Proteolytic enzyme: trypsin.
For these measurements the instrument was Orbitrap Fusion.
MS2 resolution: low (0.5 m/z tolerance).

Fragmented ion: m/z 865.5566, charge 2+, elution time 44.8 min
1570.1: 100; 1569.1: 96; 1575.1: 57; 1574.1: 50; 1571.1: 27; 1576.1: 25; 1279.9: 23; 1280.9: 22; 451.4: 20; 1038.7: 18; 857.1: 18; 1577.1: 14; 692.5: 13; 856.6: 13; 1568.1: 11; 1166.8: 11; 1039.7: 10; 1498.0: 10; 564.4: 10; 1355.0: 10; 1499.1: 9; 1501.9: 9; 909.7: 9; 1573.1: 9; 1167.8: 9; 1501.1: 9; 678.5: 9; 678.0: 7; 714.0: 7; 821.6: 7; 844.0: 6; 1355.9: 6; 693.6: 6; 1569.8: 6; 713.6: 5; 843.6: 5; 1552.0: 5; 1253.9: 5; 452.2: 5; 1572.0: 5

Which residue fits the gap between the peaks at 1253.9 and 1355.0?
gap=101.1; residue=threonine (T); residue mass=101.0

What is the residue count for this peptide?
A total of 7 residues.

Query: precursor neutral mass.
1729.099 Da, calculated as (m/z − 1.00728) × 2.

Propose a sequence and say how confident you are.
1. [+304.2071]-ATK[+304.2071]EQLK[+304.2071]	near certain, 99%

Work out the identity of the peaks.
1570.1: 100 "?"; 1569.1: 96 "?"; 1575.1: 57 "?"; 1574.1: 50 "?"; 1571.1: 27 "?"; 1576.1: 25 "?"; 1279.9: 23 "b6"; 1280.9: 22 "b6 iso1"; 451.4: 20 "y1"; 1038.7: 18 "b4"; 857.1: 18 "?"; 1577.1: 14 "?"; 692.5: 13 "y3"; 856.6: 13 "precursor-H2O^2+"; 1568.1: 11 "?"; 1166.8: 11 "b5"; 1039.7: 10 "b4 iso1"; 1498.0: 10 "?"; 564.4: 10 "y2"; 1355.0: 10 "y6"; 1499.1: 9 "?"; 1501.9: 9 "?"; 909.7: 9 "b3"; 1573.1: 9 "?"; 1167.8: 9 "b5 iso1"; 1501.1: 9 "?"; 678.5: 9 "?"; 678.0: 7 "y6^2+"; 714.0: 7 "?"; 821.6: 7 "y4"; 844.0: 6 "?"; 1355.9: 6 "y6 iso1"; 693.6: 6 "y3 iso1"; 1569.8: 6 "?"; 713.6: 5 "?"; 843.6: 5 "?"; 1552.0: 5 "?"; 1253.9: 5 "y5"; 452.2: 5 "y1 iso1"; 1572.0: 5 "?"